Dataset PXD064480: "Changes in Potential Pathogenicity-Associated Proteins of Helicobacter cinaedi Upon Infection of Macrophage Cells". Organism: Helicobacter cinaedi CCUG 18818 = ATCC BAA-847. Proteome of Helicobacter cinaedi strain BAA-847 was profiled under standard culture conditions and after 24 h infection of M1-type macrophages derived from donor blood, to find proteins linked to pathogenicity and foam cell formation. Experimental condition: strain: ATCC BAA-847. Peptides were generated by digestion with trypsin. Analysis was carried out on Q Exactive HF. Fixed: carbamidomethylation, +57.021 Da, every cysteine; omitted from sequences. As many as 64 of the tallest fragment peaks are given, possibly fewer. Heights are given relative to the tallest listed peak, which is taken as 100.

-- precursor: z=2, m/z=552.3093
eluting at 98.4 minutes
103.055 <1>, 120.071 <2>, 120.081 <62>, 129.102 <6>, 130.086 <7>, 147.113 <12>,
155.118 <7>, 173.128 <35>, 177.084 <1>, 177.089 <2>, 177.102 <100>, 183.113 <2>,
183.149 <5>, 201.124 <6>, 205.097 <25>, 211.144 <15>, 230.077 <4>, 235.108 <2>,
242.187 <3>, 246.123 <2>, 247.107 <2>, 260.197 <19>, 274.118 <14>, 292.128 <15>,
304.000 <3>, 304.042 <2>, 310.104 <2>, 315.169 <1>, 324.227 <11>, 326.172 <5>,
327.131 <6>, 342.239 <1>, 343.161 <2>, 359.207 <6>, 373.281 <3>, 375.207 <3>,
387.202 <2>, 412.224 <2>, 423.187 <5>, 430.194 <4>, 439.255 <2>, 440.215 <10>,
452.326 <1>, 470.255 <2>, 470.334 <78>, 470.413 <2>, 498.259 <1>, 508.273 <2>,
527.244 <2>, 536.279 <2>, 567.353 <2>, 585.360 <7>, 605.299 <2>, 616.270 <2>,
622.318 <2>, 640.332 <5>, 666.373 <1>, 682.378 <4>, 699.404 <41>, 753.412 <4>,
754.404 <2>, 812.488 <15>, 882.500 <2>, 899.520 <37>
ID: GFSINDPLLK
Probability: 0.99
Monoisotopic mass: 1102.6023 Da
Error: +1.6 ppm
Explained intensity: 89%
Bond coverage: 8 of 9
Protein match: Nitrate reductase (napA, A0AAI8QH72)
Organism: Helicobacter cinaedi
Order not shown by the fragments: G1-F2
Ions assigned:
- imm. F, 120.081
- y1-H2O, 129.102
- y1-NH3, 130.086
- y1, 147.113
- internal SI-CO, 173.128
- a2, 177.102
- internal SI-H2O, 183.113
- internal PL-CO, 183.149
- internal SI, 201.124
- b2, 205.097
- internal PL, 211.144
- internal ND, 230.077
- internal FS, 235.108
- y2-H2O, 242.187
- y2, 260.197
- b3-H2O, 274.118
- b3, 292.128
- internal SIN, 315.169
- internal PLL, 324.227
- internal DPL, 326.172
- internal NDP, 327.131
- internal IND, 343.161
- y3, 373.281
- b4-H2O, 387.202
- internal SIND, 430.194
- internal DPLL, 439.255
- internal INDP, 440.215
- y4-H2O, 452.326
- y4, 470.334
- y5-H2O, 567.353
- y5, 585.360
- b6-H2O, 616.270
- y6-NH3, 682.378
- y6, 699.404
- y7, 812.488
- y8-NH3, 882.500
- y8, 899.520